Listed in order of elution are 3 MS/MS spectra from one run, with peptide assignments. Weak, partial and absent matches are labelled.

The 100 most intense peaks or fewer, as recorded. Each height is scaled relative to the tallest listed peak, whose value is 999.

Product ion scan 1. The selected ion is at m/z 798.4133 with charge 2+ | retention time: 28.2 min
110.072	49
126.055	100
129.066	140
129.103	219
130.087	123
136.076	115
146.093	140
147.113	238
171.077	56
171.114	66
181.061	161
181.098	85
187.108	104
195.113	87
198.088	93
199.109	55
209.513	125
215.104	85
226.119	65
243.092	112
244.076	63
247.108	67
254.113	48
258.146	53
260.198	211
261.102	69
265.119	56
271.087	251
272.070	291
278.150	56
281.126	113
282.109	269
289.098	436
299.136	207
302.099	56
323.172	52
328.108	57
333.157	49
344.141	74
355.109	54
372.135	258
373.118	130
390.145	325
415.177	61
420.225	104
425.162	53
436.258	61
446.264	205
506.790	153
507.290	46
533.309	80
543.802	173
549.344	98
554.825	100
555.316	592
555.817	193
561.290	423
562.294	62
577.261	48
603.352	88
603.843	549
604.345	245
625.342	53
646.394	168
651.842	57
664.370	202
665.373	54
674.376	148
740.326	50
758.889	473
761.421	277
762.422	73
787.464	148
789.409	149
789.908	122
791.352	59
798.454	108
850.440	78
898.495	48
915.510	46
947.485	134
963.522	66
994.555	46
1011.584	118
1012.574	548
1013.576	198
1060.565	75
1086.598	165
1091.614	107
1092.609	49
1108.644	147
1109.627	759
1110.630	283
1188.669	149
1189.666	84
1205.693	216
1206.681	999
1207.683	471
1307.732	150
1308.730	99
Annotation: -
Best hit: unassigned

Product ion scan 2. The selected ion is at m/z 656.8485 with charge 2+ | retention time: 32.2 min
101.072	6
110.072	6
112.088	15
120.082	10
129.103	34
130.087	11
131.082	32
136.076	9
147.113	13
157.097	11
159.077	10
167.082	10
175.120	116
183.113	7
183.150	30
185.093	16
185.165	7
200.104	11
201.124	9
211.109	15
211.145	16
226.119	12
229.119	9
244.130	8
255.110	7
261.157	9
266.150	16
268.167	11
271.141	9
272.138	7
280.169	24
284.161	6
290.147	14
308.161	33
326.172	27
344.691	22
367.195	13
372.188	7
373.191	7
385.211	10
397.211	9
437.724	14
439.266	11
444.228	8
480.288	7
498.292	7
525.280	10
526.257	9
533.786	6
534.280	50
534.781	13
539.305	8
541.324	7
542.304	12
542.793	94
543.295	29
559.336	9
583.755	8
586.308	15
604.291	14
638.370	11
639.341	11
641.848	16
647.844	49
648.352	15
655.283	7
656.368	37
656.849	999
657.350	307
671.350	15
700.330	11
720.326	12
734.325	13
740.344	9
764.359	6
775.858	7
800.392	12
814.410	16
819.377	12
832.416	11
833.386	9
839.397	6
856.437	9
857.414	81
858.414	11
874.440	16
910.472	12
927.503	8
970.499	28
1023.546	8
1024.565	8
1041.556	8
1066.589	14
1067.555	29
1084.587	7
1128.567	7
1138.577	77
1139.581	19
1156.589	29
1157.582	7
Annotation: -
Best hit: not identified

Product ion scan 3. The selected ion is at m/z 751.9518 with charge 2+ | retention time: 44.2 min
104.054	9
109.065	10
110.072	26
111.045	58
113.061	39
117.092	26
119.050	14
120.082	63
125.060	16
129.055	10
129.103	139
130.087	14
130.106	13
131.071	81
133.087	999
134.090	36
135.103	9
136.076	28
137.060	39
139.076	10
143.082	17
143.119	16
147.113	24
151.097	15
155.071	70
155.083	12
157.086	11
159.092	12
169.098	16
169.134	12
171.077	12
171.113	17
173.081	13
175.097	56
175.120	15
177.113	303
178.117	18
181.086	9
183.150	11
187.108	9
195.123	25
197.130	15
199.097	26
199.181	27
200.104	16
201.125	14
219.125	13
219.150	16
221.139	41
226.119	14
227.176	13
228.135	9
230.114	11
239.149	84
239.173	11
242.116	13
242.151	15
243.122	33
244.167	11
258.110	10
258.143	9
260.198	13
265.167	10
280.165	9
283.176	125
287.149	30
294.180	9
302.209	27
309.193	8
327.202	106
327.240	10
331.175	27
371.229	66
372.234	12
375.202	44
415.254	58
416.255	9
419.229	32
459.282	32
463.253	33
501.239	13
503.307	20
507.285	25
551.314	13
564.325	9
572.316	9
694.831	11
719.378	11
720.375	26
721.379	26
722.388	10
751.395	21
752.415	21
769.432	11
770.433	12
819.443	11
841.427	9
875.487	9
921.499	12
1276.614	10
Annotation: -
Best hit: unidentified

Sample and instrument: Organism of origin: Ursus arctos arctos. Proteolytic enzyme: trypsin. How were the spectra acquired? On Q Exactive HF, using HCD.